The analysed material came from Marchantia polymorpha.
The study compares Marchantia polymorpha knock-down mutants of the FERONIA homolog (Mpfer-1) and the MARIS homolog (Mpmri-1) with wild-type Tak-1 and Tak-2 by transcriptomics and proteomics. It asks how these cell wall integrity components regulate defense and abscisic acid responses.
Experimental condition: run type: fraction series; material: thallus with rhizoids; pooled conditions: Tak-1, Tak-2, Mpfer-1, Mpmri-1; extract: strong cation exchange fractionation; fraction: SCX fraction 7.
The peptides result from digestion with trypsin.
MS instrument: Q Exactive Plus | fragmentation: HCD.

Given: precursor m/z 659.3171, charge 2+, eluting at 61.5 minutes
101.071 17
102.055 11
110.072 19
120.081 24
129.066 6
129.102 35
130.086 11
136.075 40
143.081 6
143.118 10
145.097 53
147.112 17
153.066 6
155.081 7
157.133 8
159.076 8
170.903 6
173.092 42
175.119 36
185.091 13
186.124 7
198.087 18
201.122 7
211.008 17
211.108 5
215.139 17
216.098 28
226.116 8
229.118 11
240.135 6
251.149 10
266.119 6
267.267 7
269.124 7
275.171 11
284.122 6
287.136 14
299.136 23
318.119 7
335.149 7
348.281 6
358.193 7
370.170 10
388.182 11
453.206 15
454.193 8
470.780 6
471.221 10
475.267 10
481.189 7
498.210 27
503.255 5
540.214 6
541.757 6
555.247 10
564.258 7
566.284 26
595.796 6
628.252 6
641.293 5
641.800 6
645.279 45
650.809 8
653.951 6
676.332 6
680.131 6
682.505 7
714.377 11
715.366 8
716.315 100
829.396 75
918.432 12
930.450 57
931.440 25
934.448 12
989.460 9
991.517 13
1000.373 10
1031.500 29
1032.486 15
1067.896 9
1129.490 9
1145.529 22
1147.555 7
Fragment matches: 175.119 y1; 335.149 y2; 498.210 y3; 645.279 y4; 716.315 y5; 829.396 y6; 930.450 y7; 1031.500 y8; 1145.529 y9; 173.092 b2; 287.136 b3; 388.182 b4; 318.119 y2-17; 481.189 y3-17; 628.252 y4-17; 564.258 y9-18^2; 155.081 b2-18; 269.124 b3-18; 370.170 b4-18; 471.221 b5-18; 145.097 a2; 650.809 parent-17^2; 198.087 int(NT-18); 215.139 int(TL); 216.098 int(NT); 120.081 immonium F; 136.075 immonium Y
Peptide call: TANTTLAFYC[Carbamidomethyl]R, probability 99%
Modifications: carbamidomethylation on C10; Monoisotopic mass: 1316.6183 Da; Precursor error: +1.0 ppm; Backbone bonds with an ion: 9 of 10; Organism: Marchantia polymorpha; Termini: one end was not made by the enzyme